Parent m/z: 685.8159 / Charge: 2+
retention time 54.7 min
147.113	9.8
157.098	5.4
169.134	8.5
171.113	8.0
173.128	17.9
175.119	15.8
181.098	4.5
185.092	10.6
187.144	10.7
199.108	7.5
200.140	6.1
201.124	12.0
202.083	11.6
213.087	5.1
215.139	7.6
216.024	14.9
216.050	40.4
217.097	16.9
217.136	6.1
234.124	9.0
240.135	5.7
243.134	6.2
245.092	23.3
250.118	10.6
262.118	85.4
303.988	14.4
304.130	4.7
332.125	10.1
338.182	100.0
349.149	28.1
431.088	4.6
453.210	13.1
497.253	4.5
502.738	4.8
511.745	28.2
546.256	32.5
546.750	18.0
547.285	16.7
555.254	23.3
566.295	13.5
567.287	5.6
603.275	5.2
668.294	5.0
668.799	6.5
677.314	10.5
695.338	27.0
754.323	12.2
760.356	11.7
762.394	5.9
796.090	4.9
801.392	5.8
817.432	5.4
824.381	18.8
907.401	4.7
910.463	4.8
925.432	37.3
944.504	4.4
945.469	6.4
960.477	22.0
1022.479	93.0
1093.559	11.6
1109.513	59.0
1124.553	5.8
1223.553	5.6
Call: FNSPTEELDYR 99%
Mods: none | Elemental formula: C60H87N15O22 | Monoisotopic mass: 1369.6150 Da | Error: +1.6 ppm | Share of listed intensity explained: 68% | Bonds covered: 10 of 10 | Protein match: Transforming acidic coiled-coil containing protein 2 (TACC2, A0A3Q1N9Q2) | Residues: 2448-2458 | Protein's organism: Bos taurus | Order taken from the database: none
Fragment matches: {"internal-SP-CO": 157.098, "internal-PT-CO": 171.113, "y1": 175.119, "internal-PT-H2O": 181.098, "internal-SP": 185.092, "internal-PT": 199.108, "internal-NS": 202.083, "internal-EL-CO": 215.139, "a2": 234.124, "internal-EL": 243.134, "b2-NH3": 245.092, "b2": 262.118, "b3-NH3": 332.125, "y2": 338.182, "b3": 349.149, "y3": 453.210, "y8-H2O++": 502.738, "y8++": 511.745, "y9-H2O++": 546.256, "y9-NH3++": 546.750, "y9++": 555.254, "y4": 566.295, "y10-H2O++": 603.275, "y5": 695.338, "y6": 824.381, "y7": 925.432, "y8": 1022.479, "y9": 1109.513, "y10": 1223.553}

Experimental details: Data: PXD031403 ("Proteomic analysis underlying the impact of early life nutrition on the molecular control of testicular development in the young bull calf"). The sample was sourced from Bos taurus. Sample details: material: testes parenchyma. The protein sample was treated with trypsin for digestion. Instrument: Q Exactive (fragmentation by HCD).